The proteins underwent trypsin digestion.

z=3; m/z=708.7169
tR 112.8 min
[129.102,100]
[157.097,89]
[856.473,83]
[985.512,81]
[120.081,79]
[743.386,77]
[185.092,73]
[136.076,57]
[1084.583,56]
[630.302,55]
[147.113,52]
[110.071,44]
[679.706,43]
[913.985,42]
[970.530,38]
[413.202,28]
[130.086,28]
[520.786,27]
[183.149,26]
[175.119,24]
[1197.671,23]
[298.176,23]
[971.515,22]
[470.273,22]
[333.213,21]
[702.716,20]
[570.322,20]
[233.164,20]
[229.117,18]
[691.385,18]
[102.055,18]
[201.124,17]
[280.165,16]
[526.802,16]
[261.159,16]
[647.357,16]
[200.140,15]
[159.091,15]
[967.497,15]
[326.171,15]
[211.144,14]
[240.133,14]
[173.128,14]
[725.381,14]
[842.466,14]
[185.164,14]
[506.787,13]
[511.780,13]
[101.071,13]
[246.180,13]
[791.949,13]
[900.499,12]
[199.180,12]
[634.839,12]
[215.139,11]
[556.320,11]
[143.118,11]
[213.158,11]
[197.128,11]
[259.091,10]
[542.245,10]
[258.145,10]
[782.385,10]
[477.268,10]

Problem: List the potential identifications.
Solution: SPLDEKEKLVELLC[Carbamidomethyl]HSVK
Assignment confidence: near certain
Not ruled out: none close

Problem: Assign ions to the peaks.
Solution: {"102.055": "E immonium", "110.071": "H immonium", "129.102": "y(1)-H2O", "130.086": "y(1)-NH3", "147.113": "y(1)", "157.097": "a(2)", "183.149": "PL-CO internal", "185.092": "b(2)", "185.164": "LV-CO internal", "201.124": "LD-CO internal", "211.144": "PL internal", "213.158": "LV internal", "229.117": "LD internal", "240.133": "EK-H2O internal", "246.180": "y(2)", "258.145": "EK internal", "280.165": "b(3)-H2O", "298.176": "b(3)", "326.171": "PLD internal", "333.213": "y(3)", "413.202": "b(4)", "470.273": "y(4)", "511.780": "b(9)-H2O²⁺", "520.786": "b(9)²⁺", "542.245": "b(5)", "570.322": "b(10)²⁺", "630.302": "y(5)", "634.839": "b(11)²⁺", "647.357": "y(16)³⁺", "679.706": "y(17)³⁺", "691.385": "b(12)²⁺", "702.716": "precursor-H2O³⁺", "725.381": "y(6)-H2O", "743.386": "y(6)", "791.949": "y(13)²⁺", "856.473": "y(7)", "913.985": "y(15)²⁺", "967.497": "y(8)-H2O", "970.530": "y(16)²⁺", "985.512": "y(8)", "1084.583": "y(9)", "1197.671": "y(10)"}